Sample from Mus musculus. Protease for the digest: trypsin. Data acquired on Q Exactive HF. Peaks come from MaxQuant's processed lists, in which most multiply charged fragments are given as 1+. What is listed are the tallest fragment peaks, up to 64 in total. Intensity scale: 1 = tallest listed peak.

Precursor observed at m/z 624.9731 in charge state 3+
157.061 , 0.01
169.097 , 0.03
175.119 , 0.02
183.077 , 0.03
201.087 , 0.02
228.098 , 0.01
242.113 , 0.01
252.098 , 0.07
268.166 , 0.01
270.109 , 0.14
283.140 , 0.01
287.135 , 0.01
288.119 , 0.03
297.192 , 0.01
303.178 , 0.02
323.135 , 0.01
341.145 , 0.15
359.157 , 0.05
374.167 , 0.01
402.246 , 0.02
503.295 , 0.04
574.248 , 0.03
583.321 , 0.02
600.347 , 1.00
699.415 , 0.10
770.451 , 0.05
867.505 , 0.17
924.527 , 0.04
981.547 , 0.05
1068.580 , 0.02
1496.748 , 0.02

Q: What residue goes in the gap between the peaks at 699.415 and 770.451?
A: The gap amounts to 71.036; the matching residue is alanine (A) at residue mass 71.037.

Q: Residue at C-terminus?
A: It is arginine (R).

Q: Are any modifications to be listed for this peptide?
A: Yes, list acetylation on the N-terminus.

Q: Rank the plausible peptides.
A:
1. [Acetyl]-ASSAQSSGSSGGPAVPTVQR (prob. 0.99)

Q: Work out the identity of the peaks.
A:
* 169.097 = int PA
* 175.119 = y1
* 183.077 = b2-18
* 201.087 = b2
* 268.166 = int PAV
* 270.109 = b3-18
* 283.140 = int GGPA
* 287.135 = int SAQ
* 288.119 = b3
* 303.178 = y2
* 341.145 = b4-18
* 359.157 = b4
* 374.167 = int SSAQ
* 402.246 = y3
* 503.295 = y4
* 574.248 = b6
* 583.321 = y5-17
* 600.347 = y5
* 699.415 = y6
* 770.451 = y7
* 867.505 = y8
* 924.527 = y9
* 981.547 = y10
* 1068.580 = y11
* 1496.748 = y16-18

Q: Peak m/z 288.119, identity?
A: Peak at m/z 288.119, assigned b3: the first 3 residues (ASS), charge 1+.